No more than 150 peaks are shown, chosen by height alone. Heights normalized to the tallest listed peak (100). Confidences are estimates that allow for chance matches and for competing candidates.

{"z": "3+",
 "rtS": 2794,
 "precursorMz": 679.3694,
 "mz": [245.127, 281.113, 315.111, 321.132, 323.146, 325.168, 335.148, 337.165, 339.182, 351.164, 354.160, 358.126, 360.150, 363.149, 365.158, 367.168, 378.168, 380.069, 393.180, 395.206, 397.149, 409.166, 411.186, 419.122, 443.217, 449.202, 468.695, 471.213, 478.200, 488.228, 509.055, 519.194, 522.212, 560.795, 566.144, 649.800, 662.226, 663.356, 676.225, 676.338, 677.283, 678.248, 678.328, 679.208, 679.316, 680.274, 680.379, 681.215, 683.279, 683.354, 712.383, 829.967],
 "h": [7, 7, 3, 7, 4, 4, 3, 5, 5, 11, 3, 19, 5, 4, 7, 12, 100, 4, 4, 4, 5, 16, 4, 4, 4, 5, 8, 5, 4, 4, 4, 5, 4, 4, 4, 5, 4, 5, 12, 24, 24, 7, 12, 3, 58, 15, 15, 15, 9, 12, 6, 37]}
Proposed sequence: (+42.01)-AEDIKIKIKNYQTAPFD
Probability correct: 90%
PTMs: acetylation on the N-terminus | Elemental formula: C93H146N22O29 | Calculated monoisotopic mass: 2035.0626 Da | Mass error: +11.7 ppm | Intensity explained: 36% | Bond coverage: 6 of 16 | From protein: Cytochrome c oxidase subunit (Cadr_000011550, A0A5N4DR60) | Position in protein: 2-18 | Species: Camelus dromedarius | Precursor neutral mass: 2035.086 Da | Order not fixed by the main ion series: A1-D3, K5-I6, K7-T13, F16-D17
Fragment assignments: internal-PF 245.127 | y2 281.113 | b3 358.126 | y3-H2O 360.150 | y3 378.168 | internal-YQT 393.180 | a4 443.217 | y4 449.202 | b4 471.213 | b6 712.383 | b14^2 829.967

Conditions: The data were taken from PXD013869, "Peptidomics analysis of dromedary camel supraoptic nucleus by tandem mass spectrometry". Organism of origin: Camelus dromedarius. Conditions of this sample: run type: fraction series; material: supraoptic nucleus; setting: summer; extract: aqueous 2,5-dihydroxybenzoic acid extract, C18 HPLC fraction. The spectra come from peptides that were not subjected to protease digestion. Acquisition instrument: impact HD.